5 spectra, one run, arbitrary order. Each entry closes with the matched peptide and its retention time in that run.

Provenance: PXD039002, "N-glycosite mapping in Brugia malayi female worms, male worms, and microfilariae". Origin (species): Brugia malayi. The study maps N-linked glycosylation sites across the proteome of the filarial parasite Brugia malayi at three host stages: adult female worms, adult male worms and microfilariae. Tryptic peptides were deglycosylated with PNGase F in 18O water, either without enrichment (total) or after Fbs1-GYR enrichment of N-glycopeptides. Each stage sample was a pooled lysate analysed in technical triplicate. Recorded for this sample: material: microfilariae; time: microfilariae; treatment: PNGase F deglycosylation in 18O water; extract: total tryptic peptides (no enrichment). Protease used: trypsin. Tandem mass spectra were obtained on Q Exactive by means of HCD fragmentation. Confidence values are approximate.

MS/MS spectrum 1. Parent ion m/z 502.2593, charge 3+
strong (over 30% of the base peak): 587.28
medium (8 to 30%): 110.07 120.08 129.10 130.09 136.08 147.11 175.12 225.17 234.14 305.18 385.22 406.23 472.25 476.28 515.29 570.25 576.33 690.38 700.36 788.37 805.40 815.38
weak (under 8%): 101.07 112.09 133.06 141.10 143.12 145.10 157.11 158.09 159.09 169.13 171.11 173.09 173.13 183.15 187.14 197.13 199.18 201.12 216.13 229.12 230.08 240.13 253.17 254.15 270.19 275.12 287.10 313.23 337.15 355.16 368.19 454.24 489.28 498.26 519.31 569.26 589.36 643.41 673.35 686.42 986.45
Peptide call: RLDSDIDNGLTASK
Confidence: secure, 99%
Other contenders: none in contention
Fragment matches:
mz,ion
112.09,immonium R-NH3
129.10,y1-H2O
130.09,y1-NH3
143.12,internal-GL-CO
145.10,internal-TA-CO
147.11,y1
171.11,internal-GL
173.09,internal-TA
201.12,internal-LD-CO
216.13,y2-H2O
229.12,internal-LD
230.08,internal-DN
234.14,y2
253.17,b2-NH3
270.19,b2
287.10,internal-DNG
305.18,y3
368.19,b3-NH3
385.22,b3
406.23,y4
454.24,b4-H2O
472.25,b4
519.31,y5
569.26,b5-H2O
570.25,b5-NH3
576.33,y6
587.28,b5
673.35,y7-NH3
690.38,y7
700.36,b6
788.37,y8-NH3
805.40,y8
815.38,b7
986.45,b9
Retention time: 46.8 min

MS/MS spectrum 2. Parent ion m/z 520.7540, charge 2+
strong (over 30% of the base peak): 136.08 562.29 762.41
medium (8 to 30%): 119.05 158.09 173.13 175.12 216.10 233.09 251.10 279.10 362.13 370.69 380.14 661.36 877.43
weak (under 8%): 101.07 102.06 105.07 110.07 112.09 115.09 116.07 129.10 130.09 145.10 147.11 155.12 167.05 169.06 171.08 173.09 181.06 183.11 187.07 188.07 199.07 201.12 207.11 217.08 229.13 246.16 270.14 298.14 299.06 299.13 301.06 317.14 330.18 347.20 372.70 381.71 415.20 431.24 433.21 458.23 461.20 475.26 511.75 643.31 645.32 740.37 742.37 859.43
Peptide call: YDTVSQTAR
Confidence: secure, 99%
Other contenders: none in contention
Fragment matches:
mz,ion
101.07,immonium Q
112.09,immonium R-NH3
136.08,immonium Y
145.10,internal-TA-CO
158.09,y1-NH3
173.09,internal-TA
173.13,internal-TV-CO
175.12,y1
183.11,internal-TV-H2O
199.07,internal-DT-H2O
201.12,internal-TV
216.10,internal-SQ
217.08,internal-DT
229.13,y2-NH3
246.16,y2
251.10,a2
279.10,b2
299.13,internal-SQT-H2O
317.14,internal-SQT
330.18,y3-NH3
347.20,y3
362.13,b3-H2O
372.70,y7-H2O++
380.14,b3
381.71,y7++
458.23,y4-NH3
461.20,b4-H2O
475.26,y4
511.75,parent-H2O++
562.29,y5
661.36,y6
762.41,y7
859.43,y8-H2O
877.43,y8
Retention time: 26.7 min

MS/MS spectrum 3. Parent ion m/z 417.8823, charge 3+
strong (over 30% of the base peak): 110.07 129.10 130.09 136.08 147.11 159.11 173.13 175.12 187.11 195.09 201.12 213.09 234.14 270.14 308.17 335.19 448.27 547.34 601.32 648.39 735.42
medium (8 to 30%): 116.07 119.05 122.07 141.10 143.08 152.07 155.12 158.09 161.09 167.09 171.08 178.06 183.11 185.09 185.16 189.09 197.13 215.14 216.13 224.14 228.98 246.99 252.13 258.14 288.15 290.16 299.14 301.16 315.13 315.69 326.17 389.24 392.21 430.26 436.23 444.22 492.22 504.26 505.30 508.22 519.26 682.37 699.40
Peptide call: GHLQTNPDLEK
Confidence: secure, 99%
Other contenders: none in contention
Fragment matches:
mz,ion
110.07,immonium H
129.10,y1-H2O
130.09,y1-NH3
147.11,y1
167.09,a2
195.09,b2
258.14,y2-H2O
290.16,b3-H2O
301.16,y5++
308.17,b3
326.17,internal-PDL
389.24,y3
436.23,b4
504.26,y4
519.26,b5-H2O
601.32,y5
Retention time: 32.1 min

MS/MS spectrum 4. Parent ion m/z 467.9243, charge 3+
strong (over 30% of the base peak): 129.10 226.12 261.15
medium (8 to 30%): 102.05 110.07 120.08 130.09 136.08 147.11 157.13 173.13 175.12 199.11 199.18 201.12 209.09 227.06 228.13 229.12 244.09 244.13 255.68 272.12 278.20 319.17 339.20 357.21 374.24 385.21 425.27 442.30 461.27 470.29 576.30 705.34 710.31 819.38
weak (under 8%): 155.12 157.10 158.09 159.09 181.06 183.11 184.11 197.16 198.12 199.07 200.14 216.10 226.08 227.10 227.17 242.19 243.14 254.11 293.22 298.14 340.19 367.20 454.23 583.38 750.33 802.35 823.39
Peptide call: IKDLINEDSINK
Confidence: secure, 99%
Other contenders: none in contention
Fragment matches:
mz,ion
102.05,immonium E
129.10,y1-H2O
130.09,y1-NH3
147.11,y1
242.19,b2
243.14,y2-H2O
244.13,y2-NH3
261.15,y2
339.20,b3-H2O
340.19,b3-NH3
357.21,b3
374.24,y3
442.30,a4
461.27,y4
470.29,b4
576.30,y5
583.38,b5
705.34,y6
802.35,y7-NH3
819.38,y7
Retention time: 48.4 min

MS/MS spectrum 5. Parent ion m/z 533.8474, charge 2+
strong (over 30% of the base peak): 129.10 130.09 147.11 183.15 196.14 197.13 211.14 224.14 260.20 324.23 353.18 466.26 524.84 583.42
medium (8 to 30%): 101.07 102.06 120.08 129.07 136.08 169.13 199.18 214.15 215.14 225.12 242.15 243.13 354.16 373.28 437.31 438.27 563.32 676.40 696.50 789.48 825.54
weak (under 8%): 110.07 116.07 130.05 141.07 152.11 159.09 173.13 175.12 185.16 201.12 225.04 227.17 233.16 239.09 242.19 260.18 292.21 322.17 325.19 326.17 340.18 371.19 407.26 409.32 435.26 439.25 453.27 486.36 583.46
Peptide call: QLEIPIILK
Confidence: secure, 99%
Other contenders: none in contention
Fragment matches:
mz,ion
101.07,a1
102.06,immonium E
129.10,y1-H2O
130.09,y1-NH3
147.11,y1
183.15,internal-IP-CO
199.18,internal-II-CO
211.14,internal-IP
214.15,a2
215.14,internal-LE-CO
224.14,b2-H2O
225.12,b2-NH3
227.17,internal-II
242.15,b2
242.19,y2-H2O
243.13,internal-LE
260.20,y2
292.21,y5++
322.17,internal-EIP-H2O
324.23,internal-IPI
340.18,internal-EIP
353.18,b3-H2O
354.16,b3-NH3
371.19,b3
373.28,y3
437.31,internal-IPII
453.27,internal-LEIP
466.26,b4-H2O
486.36,y4
524.84,parent-H2O++
563.32,b5-H2O
583.42,y5
676.40,b6-H2O
696.50,y6
789.48,b7-H2O
825.54,y7
Retention time: 91.5 min